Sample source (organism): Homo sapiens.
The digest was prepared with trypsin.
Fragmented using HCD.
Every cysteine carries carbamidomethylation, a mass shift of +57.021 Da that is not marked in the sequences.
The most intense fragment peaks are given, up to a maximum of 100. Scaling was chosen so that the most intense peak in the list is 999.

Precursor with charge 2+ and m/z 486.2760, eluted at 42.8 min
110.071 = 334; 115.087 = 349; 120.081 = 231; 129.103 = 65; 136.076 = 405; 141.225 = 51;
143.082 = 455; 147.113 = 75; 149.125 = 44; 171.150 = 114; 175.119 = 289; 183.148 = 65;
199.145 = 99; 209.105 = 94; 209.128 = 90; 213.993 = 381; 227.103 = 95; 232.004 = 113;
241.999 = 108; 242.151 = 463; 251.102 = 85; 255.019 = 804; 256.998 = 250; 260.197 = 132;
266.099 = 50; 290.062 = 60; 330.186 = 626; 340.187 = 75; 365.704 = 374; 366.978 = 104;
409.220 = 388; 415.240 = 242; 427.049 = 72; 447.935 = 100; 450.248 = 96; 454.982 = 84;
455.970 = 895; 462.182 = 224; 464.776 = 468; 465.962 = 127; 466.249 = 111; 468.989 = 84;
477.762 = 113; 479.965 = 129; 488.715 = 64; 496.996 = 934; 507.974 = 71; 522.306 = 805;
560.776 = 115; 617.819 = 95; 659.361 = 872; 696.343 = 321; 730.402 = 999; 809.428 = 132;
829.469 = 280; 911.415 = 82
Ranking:
- [Carbamyl]-VVAHLYAR | high, 99%
Calculated mass: 970.5348 Da
Matched intensity: 50%
Cleavages seen: 6 of 7
Source protein: Tudor-interacting repair regulator protein (NUDT16L1, Q9BRJ7)
Protein's organism: Homo sapiens
Measured neutral mass: 970.537 Da
Fragment annotation: {"175.12": "y1", "409.22": "y3", "522.31": "y4", "659.36": "y5", "330.19": "y5^2", "730.40": "y6", "365.70": "y6^2", "829.47": "y7", "415.24": "y7^2", "143.08": "b1", "242.15": "b2", "450.25": "b4", "115.09": "a1", "477.76": "precursor-NH3^2", "209.11": "internal AH", "110.07": "immonium H", "136.08": "immonium Y"}